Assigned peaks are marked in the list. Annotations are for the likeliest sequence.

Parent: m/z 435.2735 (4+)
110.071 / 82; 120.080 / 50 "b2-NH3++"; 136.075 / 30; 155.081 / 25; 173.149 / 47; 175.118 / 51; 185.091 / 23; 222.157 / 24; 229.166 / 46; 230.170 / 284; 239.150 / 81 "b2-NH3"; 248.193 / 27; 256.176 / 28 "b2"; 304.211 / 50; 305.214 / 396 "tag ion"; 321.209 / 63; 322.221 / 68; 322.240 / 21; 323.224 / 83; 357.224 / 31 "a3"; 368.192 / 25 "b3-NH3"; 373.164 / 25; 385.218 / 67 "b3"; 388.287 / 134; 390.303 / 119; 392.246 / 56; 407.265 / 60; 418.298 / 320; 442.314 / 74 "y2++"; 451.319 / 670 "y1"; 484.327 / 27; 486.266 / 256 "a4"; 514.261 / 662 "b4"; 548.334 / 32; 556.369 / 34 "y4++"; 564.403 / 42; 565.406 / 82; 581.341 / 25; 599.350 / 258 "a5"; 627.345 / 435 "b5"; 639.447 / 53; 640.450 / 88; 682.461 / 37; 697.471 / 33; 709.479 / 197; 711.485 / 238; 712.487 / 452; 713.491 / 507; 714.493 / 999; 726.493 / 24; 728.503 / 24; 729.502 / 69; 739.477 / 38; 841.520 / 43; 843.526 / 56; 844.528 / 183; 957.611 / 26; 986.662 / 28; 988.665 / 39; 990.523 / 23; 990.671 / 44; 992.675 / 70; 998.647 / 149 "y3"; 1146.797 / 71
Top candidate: VREELIDK(+304.21)K(+304.21) (99%)
Modified residues: a TMTpro tag on K8 and a TMTpro tag on K9
Calculated monoisotopic mass: 1737.0646 Da
Error: +0.2 ppm
Intensity explained: 38%
Cleavages seen: 7 of 8
Precursor neutral mass: 1737.065 Da
Residues whose order the peaks leave open: V1-R2

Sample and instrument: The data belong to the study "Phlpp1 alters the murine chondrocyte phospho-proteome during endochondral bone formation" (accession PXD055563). The material is from Mus musculus. Experimental condition: material: chondrocytes; extract: total protein (unenriched); fraction: 11. Protein digestion was performed with trypsin. MS used: Orbitrap Fusion Lumos.